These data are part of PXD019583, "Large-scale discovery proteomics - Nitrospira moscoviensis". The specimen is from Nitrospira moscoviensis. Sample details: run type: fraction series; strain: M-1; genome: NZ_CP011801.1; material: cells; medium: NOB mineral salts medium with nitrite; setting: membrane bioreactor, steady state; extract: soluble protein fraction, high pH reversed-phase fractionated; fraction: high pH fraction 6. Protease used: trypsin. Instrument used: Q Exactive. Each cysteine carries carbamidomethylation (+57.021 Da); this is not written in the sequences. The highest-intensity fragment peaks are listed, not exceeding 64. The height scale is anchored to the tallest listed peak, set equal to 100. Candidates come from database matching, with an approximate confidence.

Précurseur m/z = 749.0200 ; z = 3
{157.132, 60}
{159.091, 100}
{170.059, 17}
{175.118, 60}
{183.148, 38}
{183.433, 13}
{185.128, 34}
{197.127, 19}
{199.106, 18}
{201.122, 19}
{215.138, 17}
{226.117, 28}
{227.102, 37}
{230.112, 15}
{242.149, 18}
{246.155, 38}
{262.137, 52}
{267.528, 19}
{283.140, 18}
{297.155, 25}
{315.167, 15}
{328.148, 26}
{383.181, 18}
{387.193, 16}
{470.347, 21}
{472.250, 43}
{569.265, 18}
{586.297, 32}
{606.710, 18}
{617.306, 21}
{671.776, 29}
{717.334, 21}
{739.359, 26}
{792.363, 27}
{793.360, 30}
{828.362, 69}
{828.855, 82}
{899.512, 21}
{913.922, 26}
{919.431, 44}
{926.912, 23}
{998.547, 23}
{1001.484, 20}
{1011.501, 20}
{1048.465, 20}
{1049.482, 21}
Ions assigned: y1 +R at 175.12, y2 +A at 246.16, y4 +PE at 472.25, y5 +N at 586.30, y6 +M at 717.33, y8 +TT at 919.43, y9 +E at 1048.47, b10 at 1011.50, y5-NH3 at 569.27, NPA internal at 283.14, PAQ internal at 297.16, W immonium at 159.09
ID: GLGEMNPAQLWETTMNPEAR (confidence 90%)
Mods: none
Molecular formula: C95H149N27O32S2
Monoisotopic mass: 2244.0303 Da
Intensity explained: 32%
Protein: DNA gyrase subunit B (gyrB, A0A0K2G792)
Position in protein: 759-778
Protein's organism: Nitrospira moscoviensis
Measured neutral mass: 2244.038 Da
Order taken from the database: G1-L10, P17-E18